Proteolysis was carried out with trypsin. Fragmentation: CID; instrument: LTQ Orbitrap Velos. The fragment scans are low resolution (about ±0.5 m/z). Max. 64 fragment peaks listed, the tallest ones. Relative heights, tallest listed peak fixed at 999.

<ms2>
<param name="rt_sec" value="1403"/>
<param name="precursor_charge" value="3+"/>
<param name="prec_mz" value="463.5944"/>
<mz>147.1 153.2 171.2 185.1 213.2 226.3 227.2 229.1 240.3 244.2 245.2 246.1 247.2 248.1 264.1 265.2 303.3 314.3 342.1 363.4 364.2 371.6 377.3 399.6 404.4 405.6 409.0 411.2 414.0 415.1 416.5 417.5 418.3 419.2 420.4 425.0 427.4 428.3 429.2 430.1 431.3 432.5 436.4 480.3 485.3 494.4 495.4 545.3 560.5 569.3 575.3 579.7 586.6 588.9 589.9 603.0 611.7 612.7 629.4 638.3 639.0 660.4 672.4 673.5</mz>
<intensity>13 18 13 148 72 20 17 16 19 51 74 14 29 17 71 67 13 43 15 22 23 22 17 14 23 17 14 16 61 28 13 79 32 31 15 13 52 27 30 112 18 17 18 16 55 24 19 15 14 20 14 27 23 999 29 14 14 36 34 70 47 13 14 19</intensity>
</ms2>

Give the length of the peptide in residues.
Its length is 12 residues.

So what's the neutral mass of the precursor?
1387.761 Da, found by subtracting 1.00728 from the m/z and multiplying the difference by 3.

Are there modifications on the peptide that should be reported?
Yes, list a heavy SILAC label on K8 and a heavy SILAC label on K12.

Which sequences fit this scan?
IVSSIEQK[Label:13C(6)]EESK[Label:13C(6)]
Confidence: high, 99%

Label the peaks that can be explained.
588.9 y10(2+), 185.1 a2 or y3(2+), 213.2 b2

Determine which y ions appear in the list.
y10.